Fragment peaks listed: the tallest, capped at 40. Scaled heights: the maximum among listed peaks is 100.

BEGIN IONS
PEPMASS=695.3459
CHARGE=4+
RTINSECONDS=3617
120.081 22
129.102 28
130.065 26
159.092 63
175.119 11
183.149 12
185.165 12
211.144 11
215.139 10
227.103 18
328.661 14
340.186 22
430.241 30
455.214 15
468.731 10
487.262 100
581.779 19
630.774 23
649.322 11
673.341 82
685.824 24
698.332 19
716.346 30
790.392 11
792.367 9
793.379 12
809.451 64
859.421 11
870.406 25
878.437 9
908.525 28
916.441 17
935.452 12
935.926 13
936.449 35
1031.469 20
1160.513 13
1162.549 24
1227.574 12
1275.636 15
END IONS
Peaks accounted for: Imm-F at 120.081; y1-H2O+ at 129.102; a2+ at 185.165; y13++ at 790.392; b7+ at 809.451; y14++ at 870.406; b8+ at 908.525; y15++ at 935.926
Call: LVRPEVDVMC[+57.0215]TAFHDNEETFLKK
Reliability: tentative, 60%
Alternatives: something unlisted (tentative, 40%)
Probable co-eluting peptide: DKEETLPLEDGWWGPGTR, 3+, precursor 696.00. Ions: y1+ at 175.119; y4+ at 430.241; y5+ at 487.262; y6+ at 673.341; b6+ at 716.346; y7+ at 859.421; y8+ at 916.441; y9+ at 1031.469; y10+ at 1160.513; b11+ at 1227.574

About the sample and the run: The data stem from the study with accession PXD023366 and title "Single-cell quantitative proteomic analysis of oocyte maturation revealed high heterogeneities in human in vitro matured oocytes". The sample was taken from Homo sapiens. Recorded for this sample: material: oocyte (single cell); time: metaphase II; treatment: in vivo maturation. Protease: trypsin. Mass spectrometer: Q Exactive HF. Fragmentation method: HCD.